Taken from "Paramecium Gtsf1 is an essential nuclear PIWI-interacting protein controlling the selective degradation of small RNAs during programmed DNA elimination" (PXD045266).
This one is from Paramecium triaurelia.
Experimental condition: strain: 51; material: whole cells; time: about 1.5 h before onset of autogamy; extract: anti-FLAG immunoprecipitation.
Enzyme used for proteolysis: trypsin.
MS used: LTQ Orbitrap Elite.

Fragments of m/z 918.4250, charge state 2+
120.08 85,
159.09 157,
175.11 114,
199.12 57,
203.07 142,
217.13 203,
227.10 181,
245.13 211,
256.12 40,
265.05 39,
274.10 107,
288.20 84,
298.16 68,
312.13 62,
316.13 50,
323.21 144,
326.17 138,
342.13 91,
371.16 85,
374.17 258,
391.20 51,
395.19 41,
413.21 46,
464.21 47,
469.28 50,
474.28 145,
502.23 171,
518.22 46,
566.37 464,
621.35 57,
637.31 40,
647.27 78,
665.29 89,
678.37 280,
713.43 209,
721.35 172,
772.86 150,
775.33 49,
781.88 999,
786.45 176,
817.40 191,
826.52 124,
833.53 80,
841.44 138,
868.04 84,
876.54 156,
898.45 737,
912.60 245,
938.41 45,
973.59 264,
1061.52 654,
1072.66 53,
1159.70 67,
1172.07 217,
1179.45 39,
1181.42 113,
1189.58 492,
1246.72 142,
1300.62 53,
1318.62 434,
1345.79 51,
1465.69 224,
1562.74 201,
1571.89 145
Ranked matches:
* SDAPFEQYGYGFWLR (prob. 99%)
PTMs: none; Elemental formula: C88H114N20O24; Calculated mass: 1834.8315 Da; Explained intensity: 61%; Observed mass: 1834.835 Da; Order not shown by the fragments: S1-D2, L14-R15
Marked peaks:
288.20 → y2
474.28 → y3
621.35 → y4
678.37 → y5
841.44 → y6
898.45 → y7
1061.52 → y8
1189.58 → y9
1318.62 → y10
1465.69 → y11
1562.74 → y12
781.88 → y12^2
817.40 → y13^2
203.07 → b2
274.10 → b3
371.16 → b4
518.22 → b5
647.27 → b6
775.33 → b7
1300.62 → y10-18
772.86 → y12-18^2
217.13 → int PF-28
245.13 → int PF
374.17 → int PFE
502.23 → int PFEQ
665.29 → int PFEQY
120.08 → immonium F
159.09 → immonium W